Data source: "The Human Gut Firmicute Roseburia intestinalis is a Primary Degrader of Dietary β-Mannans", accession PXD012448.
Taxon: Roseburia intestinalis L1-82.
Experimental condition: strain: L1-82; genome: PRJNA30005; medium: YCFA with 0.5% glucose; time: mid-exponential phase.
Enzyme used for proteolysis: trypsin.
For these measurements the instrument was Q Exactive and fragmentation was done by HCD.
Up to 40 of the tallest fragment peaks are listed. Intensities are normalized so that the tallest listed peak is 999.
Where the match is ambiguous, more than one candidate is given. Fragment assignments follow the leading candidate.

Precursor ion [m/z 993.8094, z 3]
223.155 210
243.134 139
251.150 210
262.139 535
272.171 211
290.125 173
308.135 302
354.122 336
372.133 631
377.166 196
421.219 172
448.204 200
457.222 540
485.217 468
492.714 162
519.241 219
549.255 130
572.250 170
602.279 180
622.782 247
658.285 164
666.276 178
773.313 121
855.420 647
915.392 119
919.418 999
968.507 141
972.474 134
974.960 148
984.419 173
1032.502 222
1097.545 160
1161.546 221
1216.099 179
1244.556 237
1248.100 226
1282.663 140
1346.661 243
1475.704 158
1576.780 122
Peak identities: y2 = 262.14, y3 = 377.17, y4 = 448.20, y5 = 519.24, y6 = 666.28, y9 = 919.42, y10 = 1032.50, y11 = 1161.55, y13 = 1346.66, y14 = 1475.70, y25(2+) = 1248.10, b3 = 372.13, b4 = 485.22, b5 = 572.25, b10 = 915.39, b13 = 1244.56, b13(2+) = 622.78, y6-CH4SO = 602.28, y9-CH4SO = 855.42, y10-CH4SO = 968.51, y11-CH4SO = 1097.55, y13-CH4SO = 1282.66, y25-CH4SO(2+) = 1216.10, b3-CH4SO = 308.14, b3-H2O = 354.12, b4-CH4SO = 421.22, b11-H2O = 984.42, b11-H2O(2+) = 492.71, b12-H2O(2+) = 549.26, a4 = 457.22, p-CH4SO(3+) = 972.47, internal HI-CO = 223.16, internal LE = 243.13, internal HI = 251.15
Candidates, best first:
- M(ox)SHISTGGGASLEFLEGKELPGVM(ox)AADDK: 99%
PTMs: oxidation on M1 and oxidation on M24
Calculated monoisotopic mass: 2978.4001 Da
Error: +2.1 ppm
Share of listed intensity explained: 91%
Cleavages seen: 15 of 28
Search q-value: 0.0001
Species: Roseburia intestinalis
Neutral mass: 2978.406 Da